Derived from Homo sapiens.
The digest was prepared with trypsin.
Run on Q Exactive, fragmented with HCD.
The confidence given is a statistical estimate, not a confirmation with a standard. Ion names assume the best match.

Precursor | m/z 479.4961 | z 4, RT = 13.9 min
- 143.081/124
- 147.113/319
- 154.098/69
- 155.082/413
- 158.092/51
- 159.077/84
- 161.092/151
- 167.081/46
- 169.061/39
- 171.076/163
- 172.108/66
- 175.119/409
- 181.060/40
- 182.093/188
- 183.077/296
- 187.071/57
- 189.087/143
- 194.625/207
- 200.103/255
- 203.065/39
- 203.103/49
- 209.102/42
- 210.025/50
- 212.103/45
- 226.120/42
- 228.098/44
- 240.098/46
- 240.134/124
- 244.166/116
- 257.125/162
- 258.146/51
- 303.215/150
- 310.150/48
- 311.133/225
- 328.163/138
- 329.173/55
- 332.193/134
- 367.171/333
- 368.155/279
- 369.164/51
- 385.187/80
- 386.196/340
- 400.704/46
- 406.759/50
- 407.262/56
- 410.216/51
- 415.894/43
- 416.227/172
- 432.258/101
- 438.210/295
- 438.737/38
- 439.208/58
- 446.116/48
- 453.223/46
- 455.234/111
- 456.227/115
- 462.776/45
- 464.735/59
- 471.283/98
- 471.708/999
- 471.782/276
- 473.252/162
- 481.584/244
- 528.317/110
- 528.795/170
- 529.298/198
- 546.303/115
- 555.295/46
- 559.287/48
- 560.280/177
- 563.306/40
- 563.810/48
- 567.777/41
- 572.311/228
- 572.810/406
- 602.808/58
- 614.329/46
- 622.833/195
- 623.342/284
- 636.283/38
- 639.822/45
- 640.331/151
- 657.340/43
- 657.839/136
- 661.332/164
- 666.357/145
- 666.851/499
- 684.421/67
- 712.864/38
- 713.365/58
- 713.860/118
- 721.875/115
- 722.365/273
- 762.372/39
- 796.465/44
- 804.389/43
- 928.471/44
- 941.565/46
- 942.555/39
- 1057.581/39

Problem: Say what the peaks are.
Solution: y1 = 147.113; y3 = 332.193; y5 = 528.317; y6 = 684.421; y7++ = 406.759; y8 = 941.565; y8++ = 471.283; y9++ = 528.795; y10++ = 572.311; y11++ = 622.833; y12++ = 666.357; b2 = 200.103; b3 = 328.163; b4 = 385.187; b5 = 456.227; y2-NH3 = 258.146; y10-H2O++ = 563.306; y11-NH3++ = 614.329; y12-H2O++ = 657.340; y12-NH3++ = 657.839; y13-NH3++ = 721.875; b2-H2O = 182.093; b2-NH3 = 183.077; b3-H2O = 310.150; b3-NH3 = 311.133; b4-H2O = 367.171; b4-NH3 = 368.155; b5-H2O = 438.210; a2 = 172.108; internal AQG = 257.125; y9++ isotope = 529.298; y10-H2O++ isotope = 563.810

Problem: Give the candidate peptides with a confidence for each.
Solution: QAQGAQSTSDEKRPVGQK
Confidence: 99%
Other candidates: nothing close

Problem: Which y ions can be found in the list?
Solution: y1, y3, y5, y6, y7, y8, y9, y10, y11 and y12.

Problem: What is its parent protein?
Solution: Phosphatidylinositol 4-phosphate 5-kinase type-1 gamma (PIP5K1C, O60331), residues 334 to 351.

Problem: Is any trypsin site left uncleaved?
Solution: n = 1; after K12.

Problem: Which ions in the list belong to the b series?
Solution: b2, b3, b4 and b5.